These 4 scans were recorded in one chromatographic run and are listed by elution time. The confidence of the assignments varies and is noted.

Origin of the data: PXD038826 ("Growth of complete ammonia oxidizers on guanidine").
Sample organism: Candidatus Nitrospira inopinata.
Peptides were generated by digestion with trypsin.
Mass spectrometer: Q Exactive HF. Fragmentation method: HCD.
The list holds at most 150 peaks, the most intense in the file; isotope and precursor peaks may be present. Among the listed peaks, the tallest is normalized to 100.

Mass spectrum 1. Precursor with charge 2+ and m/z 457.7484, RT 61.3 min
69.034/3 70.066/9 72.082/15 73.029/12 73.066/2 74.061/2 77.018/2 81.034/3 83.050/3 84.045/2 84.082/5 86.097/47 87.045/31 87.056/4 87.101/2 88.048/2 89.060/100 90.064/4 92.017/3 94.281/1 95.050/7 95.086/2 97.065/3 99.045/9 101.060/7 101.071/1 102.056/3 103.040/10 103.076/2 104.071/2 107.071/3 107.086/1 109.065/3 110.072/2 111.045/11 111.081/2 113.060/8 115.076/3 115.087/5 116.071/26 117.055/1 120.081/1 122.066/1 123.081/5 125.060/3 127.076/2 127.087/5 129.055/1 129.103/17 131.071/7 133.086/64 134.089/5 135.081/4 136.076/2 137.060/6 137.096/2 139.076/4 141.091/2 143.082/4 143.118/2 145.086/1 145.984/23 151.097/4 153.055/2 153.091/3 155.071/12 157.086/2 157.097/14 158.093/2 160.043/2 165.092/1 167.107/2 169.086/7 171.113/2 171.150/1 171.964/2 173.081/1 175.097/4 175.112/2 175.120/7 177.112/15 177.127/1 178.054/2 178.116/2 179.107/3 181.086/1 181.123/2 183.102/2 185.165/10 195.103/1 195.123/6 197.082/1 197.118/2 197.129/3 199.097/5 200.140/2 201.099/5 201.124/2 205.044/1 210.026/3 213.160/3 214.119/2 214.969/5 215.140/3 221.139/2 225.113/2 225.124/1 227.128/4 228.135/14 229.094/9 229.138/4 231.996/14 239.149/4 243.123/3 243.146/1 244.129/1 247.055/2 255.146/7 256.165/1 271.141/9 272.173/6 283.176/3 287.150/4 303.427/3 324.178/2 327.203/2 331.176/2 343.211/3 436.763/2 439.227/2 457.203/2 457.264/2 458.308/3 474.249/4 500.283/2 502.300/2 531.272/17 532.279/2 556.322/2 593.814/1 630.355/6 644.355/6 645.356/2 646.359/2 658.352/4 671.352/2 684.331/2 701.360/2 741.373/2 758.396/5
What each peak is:
| m/z | ion |
|---|---|
| 70.07 | Imm-P |
| 86.10 | Imm-L/I |
| 87.06 | Imm-N |
| 87.10 | Imm-L/I isotope |
| 129.10 | a1 |
| 157.10 | b1 |
| 158.09 | y1-NH3 |
| 175.12 | y1 |
| 243.15 | a2 |
| 255.15 | y2-NH3 |
| 271.14 | b2 |
| 272.17 | y2 |
| 343.21 | y3 |
| 474.25 | y4 |
| 531.27 | y5 |
| 532.28 | y5 isotope |
| 644.36 | y6 |
| 645.36 | y6 isotope |
| 646.36 | y6 2nd isotope |
| 741.37 | y7-NH3 |
| 758.40 | y7 |
ID: (+43.01)-LNLGMAPR
Estimated confidence: 75%
Alternatives: none close

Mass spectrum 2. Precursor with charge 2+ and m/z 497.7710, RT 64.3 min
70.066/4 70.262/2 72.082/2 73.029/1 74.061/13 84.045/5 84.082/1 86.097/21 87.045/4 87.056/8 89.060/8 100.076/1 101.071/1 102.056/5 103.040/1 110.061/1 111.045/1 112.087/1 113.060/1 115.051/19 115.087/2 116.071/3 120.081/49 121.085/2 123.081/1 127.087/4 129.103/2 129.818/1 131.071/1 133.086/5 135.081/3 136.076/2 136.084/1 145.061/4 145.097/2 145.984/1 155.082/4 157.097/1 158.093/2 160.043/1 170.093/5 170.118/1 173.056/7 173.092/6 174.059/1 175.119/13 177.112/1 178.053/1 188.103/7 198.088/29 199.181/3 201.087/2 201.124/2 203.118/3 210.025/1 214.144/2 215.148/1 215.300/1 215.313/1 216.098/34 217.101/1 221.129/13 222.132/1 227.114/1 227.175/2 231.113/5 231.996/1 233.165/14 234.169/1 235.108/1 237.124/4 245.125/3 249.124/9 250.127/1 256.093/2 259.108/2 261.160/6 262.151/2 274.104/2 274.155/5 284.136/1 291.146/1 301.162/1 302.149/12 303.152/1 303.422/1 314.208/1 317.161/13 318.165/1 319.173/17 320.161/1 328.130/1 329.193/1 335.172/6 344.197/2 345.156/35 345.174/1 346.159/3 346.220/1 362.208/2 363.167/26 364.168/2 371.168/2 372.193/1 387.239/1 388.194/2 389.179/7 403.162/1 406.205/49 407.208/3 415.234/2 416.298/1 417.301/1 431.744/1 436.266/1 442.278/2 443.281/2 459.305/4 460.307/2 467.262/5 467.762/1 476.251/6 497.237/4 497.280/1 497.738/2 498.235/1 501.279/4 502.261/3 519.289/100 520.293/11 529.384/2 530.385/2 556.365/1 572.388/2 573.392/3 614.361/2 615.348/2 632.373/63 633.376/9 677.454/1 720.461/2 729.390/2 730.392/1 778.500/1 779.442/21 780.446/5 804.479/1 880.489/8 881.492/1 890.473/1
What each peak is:
| m/z | ion |
|---|---|
| 74.06 | Imm-T |
| 86.10 | Imm-L/I |
| 87.06 | a1 |
| 112.09 | Imm-R-NH3 |
| 115.05 | b1 |
| 120.08 | Imm-F |
| 121.09 | Imm-F isotope |
| 145.06 | int. SG |
| 158.09 | y1-NH3 |
| 175.12 | y1 |
| 188.10 | a2 |
| 198.09 | b2-H2O |
| 199.18 | int. II-CO |
| 201.12 | int. IS |
| 216.10 | b2 |
| 217.10 | b2 isotope |
| 221.13 | int. TF-CO |
| 222.13 | int. TF-CO isotope |
| 227.18 | int. II |
| 231.11 | int. TF-H2O |
| 233.17 | int. FI-CO |
| 234.17 | int. FI-CO isotope |
| 245.13 | y2-NH3 |
| 249.12 | int. TF |
| 250.13 | int. TF isotope |
| 261.16 | int. FI |
| 262.15 | y2 |
| 301.16 | y3-H2O |
| 302.15 | y3-NH3 |
| 303.15 | y3-NH3 isotope |
| 314.21 | int. IIS |
| 319.17 | y3 |
| 335.17 | a3 |
| 344.20 | int. TFI-H2O |
| 345.16 | b3-H2O |
| 346.16 | b3-H2O isotope |
| 362.21 | int. TFI |
| 363.17 | b3 |
| 364.17 | b3 isotope |
| 388.19 | y4-H2O |
| 389.18 | y4-NH3 |
| 406.21 | y4 |
| 407.21 | y4 isotope |
| 431.74 | y8-H2O^2+ |
| 476.25 | b4 |
| 501.28 | y5-H2O |
| 502.26 | y5-NH3 |
| 519.29 | y5 |
| 520.29 | y5 isotope |
| 614.36 | y6-H2O |
| 615.35 | y6-NH3 |
| 632.37 | y6 |
| 633.38 | y6 isotope |
| 779.44 | y7 |
| 780.45 | y7 isotope |
| 880.49 | y8 |
| 881.49 | y8 isotope |
ID: (+43.01)-ATFIISGSR
Estimated confidence: 90%
Alternatives: none close

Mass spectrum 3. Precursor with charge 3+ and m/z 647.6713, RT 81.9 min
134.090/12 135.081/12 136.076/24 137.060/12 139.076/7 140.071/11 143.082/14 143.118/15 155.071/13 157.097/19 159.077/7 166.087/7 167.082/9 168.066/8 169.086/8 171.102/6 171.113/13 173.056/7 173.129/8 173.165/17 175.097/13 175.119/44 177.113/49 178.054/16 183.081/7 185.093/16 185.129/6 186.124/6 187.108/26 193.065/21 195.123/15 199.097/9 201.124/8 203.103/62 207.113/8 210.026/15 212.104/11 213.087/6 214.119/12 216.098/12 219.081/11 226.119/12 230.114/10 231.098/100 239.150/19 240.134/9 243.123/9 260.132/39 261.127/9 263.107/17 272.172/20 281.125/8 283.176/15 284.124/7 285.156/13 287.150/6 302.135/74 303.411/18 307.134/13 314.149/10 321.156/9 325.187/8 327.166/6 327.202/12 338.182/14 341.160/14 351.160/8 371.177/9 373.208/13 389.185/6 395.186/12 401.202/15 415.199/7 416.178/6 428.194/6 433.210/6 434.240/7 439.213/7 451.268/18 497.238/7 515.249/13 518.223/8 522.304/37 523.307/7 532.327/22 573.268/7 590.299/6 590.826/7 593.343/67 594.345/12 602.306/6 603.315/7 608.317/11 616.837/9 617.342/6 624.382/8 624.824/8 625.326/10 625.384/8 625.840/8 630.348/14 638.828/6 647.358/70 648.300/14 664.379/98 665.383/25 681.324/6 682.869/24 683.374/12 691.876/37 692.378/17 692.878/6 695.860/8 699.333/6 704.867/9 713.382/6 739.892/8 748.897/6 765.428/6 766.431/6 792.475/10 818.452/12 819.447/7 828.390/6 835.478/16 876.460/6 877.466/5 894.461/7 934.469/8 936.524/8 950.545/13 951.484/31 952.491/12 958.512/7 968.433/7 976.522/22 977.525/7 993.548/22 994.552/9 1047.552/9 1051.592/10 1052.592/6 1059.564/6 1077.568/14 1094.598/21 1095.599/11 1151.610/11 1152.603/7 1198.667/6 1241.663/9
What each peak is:
| m/z | ion |
|---|---|
| 143.12 | a2 |
| 171.11 | b2 |
| 175.12 | y1 |
| 260.13 | y5^2+ |
| 325.19 | b4 |
| 497.24 | b6 |
| 682.87 | b13^2+ |
| 683.37 | b13^2+ isotope |
| 713.38 | y13-H2O^2+ |
| 739.89 | b15^2+ |
ID: VAPGDGRDVIVERGGTADR with an M+1 precursor
Estimated confidence: 35%
Alternatives: none close

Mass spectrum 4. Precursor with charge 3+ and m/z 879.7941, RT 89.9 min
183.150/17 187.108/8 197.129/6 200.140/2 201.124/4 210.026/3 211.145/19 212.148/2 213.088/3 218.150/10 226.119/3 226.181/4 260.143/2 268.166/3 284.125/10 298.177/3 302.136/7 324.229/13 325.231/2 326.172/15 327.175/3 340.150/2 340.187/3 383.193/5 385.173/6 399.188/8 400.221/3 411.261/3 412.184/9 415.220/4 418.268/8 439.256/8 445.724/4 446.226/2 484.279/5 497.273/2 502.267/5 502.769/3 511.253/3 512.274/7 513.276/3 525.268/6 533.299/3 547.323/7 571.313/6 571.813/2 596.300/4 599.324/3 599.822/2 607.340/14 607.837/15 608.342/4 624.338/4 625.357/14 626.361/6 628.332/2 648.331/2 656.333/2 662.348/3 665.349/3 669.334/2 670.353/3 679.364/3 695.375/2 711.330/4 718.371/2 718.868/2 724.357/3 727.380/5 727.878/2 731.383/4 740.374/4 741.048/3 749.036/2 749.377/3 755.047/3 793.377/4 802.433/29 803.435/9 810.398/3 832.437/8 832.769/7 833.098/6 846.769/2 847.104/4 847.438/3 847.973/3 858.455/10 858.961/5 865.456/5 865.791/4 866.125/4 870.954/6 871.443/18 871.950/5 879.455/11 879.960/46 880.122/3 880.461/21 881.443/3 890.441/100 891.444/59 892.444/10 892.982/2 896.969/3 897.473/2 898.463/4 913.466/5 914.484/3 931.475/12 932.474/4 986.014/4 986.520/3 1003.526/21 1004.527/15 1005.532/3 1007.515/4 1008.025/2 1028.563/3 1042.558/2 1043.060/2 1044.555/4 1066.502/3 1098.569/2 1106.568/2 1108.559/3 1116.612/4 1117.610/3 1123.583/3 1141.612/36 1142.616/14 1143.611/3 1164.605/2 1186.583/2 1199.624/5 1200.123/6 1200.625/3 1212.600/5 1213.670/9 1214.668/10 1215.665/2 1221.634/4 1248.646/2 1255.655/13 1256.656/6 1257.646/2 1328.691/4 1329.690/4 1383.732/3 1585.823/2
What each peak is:
| m/z | ion |
|---|---|
| 197.13 | b2 |
| 200.14 | y2-H2O |
| 201.12 | y2-NH3 |
| 218.15 | y2 |
| 268.17 | b3 |
| 284.13 | int. PAD |
| 340.19 | int. PIE |
| 383.19 | b4 |
| 385.17 | int. PTAD |
| 399.19 | int. EPTA |
| 412.18 | int. PADQ |
| 418.27 | y4 |
| 511.25 | b5 |
| 525.27 | int. PADQL |
| 533.30 | y5 |
| 571.31 | y11^2+ |
| 571.81 | y11^2+ isotope |
| 624.34 | b6 |
| 628.33 | y12^2+ |
| 695.38 | b7 |
| 740.37 | b14-NH3^2+ |
| 793.38 | b8-NH3 |
| 802.43 | y8 |
| 803.44 | y8 isotope |
| 810.40 | b8 |
| 846.77 | y24^3+ |
| 847.10 | y24^3+ isotope |
| 847.44 | y24^3+ 2nd isotope |
| 881.44 | b9 |
| 913.47 | y9-H2O |
| 914.48 | y17^2+ |
| 931.48 | y9 |
| 932.47 | y9 isotope |
| 1007.52 | y19^2+ |
| 1008.03 | y19^2+ isotope |
| 1044.56 | y10 |
| 1123.58 | b11 |
| 1141.61 | y11 |
| 1142.62 | y11 isotope |
| 1143.61 | y11 2nd isotope |
| 1212.60 | y23-NH3^2+ |
| 1255.66 | y12 |
| 1256.66 | y12 isotope |
| 1383.73 | y13 |
| 1585.82 | y15 |
ID: VPADQLADAK(+43.01)AMKNPIEPTADSIAK
Estimated confidence: 80%
Alternatives: VPADQLADAKAMK(+43.01)NPIEPTADSIAK - 10%
The fragments leave the site open.